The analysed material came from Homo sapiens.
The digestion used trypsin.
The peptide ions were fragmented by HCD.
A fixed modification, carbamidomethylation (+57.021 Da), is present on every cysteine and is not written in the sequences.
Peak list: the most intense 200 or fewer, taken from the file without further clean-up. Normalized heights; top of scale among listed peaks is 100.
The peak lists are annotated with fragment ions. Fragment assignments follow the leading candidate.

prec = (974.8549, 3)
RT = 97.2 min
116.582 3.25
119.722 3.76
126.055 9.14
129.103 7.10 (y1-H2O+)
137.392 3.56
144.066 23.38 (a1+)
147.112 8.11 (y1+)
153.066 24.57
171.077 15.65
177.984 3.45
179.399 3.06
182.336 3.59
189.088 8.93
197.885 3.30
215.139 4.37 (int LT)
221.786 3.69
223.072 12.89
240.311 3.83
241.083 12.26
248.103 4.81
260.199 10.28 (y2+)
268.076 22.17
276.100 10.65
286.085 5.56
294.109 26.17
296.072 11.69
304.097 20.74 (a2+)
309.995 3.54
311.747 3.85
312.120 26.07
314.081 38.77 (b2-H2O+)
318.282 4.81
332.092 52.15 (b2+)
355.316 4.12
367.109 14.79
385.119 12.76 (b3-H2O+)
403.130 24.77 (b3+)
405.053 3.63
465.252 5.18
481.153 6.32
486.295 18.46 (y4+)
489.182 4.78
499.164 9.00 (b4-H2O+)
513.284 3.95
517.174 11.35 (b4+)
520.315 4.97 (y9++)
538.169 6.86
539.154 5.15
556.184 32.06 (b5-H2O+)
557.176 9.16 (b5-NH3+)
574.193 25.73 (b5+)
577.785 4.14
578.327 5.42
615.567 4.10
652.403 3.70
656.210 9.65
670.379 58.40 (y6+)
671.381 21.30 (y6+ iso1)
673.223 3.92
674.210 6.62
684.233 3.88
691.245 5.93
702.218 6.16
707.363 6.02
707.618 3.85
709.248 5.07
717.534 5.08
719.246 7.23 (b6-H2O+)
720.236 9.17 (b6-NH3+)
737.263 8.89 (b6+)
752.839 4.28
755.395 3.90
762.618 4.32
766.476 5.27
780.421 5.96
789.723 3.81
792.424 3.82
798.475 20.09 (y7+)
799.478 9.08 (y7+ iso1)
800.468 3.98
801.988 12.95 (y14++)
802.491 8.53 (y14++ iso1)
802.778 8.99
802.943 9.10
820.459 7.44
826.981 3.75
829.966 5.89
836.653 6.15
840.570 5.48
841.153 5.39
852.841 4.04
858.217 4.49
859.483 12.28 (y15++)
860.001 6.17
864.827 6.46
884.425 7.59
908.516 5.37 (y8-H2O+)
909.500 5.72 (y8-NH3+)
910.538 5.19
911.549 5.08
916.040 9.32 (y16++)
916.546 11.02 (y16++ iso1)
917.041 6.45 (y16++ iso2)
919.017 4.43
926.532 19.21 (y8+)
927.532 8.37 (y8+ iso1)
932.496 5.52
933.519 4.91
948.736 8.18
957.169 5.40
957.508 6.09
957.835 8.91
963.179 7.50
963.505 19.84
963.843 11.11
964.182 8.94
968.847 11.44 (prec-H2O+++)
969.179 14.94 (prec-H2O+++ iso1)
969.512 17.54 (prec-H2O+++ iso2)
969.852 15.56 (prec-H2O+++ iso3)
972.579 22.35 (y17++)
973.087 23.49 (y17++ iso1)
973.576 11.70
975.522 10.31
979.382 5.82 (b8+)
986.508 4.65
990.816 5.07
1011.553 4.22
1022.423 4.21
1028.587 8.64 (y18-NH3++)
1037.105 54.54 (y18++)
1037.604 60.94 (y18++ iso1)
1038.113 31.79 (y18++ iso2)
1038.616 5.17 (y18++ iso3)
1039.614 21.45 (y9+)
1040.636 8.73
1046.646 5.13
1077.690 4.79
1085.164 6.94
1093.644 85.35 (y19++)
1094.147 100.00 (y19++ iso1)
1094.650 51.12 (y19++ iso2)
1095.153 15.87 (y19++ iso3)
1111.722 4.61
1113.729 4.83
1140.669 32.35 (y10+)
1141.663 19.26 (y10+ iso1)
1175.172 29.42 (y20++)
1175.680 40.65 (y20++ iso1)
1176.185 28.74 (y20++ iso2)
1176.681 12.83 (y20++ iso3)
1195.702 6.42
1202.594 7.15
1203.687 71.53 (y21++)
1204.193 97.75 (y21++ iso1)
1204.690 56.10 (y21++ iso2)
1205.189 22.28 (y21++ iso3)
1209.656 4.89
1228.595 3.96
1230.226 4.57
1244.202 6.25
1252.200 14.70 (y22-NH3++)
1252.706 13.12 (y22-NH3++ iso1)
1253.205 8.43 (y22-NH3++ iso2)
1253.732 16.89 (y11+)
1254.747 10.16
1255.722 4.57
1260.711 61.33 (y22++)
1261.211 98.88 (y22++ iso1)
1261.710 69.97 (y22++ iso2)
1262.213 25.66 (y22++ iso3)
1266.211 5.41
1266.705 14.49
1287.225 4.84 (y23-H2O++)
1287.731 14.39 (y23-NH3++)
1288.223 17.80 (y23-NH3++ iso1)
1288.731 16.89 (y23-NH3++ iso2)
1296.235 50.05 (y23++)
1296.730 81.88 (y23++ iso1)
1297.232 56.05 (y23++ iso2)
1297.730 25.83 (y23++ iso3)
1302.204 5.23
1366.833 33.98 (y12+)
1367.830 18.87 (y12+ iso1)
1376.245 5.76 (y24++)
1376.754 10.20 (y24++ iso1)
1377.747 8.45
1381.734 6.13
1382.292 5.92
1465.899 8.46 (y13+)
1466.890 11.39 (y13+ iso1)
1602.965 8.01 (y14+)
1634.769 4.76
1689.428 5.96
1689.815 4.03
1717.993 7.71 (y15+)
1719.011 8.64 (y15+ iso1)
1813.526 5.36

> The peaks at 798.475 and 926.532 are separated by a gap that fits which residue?
For a gap of 128.057, the match is glutamine (Q), with residue mass 128.059.

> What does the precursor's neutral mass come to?
Result 2921.543 Da; calc: (m/z − 1.00728) × 3.

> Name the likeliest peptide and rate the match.
[+42.0106]-ECANGYLELLDHVLLTLQKPSPELK
Confidence: 90%
Other candidates: none

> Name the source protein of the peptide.
Talin-1 (TLN1, Q9Y490), residues 2242 to 2266.

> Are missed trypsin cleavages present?
None present.

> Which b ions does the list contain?
b2, b3, b4, b5, b6 and b8.